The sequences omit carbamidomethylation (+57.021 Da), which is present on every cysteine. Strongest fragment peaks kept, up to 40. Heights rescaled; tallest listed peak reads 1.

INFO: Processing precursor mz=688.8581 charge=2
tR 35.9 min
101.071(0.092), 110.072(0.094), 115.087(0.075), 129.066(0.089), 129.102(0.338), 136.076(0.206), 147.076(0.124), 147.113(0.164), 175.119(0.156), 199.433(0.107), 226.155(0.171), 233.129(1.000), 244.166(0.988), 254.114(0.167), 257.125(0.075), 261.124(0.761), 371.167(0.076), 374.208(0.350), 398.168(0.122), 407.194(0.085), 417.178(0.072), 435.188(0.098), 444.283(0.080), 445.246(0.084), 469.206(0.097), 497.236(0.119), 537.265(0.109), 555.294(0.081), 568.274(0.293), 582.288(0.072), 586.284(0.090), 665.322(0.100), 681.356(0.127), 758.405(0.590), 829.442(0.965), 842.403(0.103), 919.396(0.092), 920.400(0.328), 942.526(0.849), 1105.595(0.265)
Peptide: SSPYLAGQETVPK - 0.99
Mods: none
Monoisotopic mass: 1375.6983 Da
Backbone bonds with an ion: 7 of 12
From protein: Putative p30 dbc protein (A0A3Q0KUN0)
Position in protein: 496-508
Taxon: Schistosoma mansoni
Observed mass: 1375.702 Da
Peak labels: immonium Q (101.07), internal-AG (129.07), y1-H2O (129.10), immonium Y (136.08), a2 (147.08), y1 (147.11), y2-H2O (226.16), internal-PY-CO (233.13), y2 (244.17), b3-H2O (254.11), internal-AGQ (257.13), internal-PY (261.12), internal-PYL (374.21), a4 (407.19), b4-H2O (417.18), b4 (435.19), y4 (444.28), internal-PYLA (445.25), y7 (758.41), y8 (829.44), y9 (942.53), y10 (1105.60)

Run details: The biological material was derived from Schistosoma mansoni. Conditions of this sample: material: esophageal fragment; time: adult, 45 days after mouse infection. Digest: trypsin.